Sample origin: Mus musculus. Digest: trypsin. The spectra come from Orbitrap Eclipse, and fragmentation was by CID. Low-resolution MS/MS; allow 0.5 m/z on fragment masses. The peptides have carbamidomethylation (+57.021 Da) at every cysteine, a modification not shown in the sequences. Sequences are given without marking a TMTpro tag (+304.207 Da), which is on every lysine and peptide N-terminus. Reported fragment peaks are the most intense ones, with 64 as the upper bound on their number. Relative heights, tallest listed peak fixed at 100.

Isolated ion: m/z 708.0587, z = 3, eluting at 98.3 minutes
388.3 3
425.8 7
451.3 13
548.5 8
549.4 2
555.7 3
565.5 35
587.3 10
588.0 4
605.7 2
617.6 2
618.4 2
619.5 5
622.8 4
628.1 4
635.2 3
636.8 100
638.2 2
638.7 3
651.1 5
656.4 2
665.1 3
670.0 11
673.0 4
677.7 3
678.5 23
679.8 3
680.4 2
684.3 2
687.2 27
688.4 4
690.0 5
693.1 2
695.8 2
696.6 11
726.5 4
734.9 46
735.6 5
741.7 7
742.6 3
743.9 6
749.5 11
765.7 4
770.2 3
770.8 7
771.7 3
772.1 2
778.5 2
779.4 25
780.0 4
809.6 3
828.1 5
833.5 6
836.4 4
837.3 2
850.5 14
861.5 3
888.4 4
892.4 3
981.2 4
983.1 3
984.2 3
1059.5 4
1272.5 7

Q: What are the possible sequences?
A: YCLFGNNVTLANK - almost certain, 99%

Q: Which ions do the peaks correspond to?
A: 451.3 y1; 565.5 y2; 587.3 b7 2+; 636.8 b8 2+; 678.5 b9-H2O 2+; 687.2 b9 2+; 734.9 b10-H2O 2+; 749.5 y4; 779.4 b11 2+; 850.5 y5; 888.4 b4; 1059.5 b6; 1272.5 b8

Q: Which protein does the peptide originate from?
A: Guanylate cyclase soluble subunit alpha-1 (Gucy1a1, Q9ERL9), residues 594 to 606.

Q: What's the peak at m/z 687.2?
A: The ion b9 2+ accounts for m/z 687.2: the first 9 residues (YCLFGNNVT), charge 2+.

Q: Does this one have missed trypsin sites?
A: Missed sites: 0.

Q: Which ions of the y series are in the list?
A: y1, y2, y4 and y5.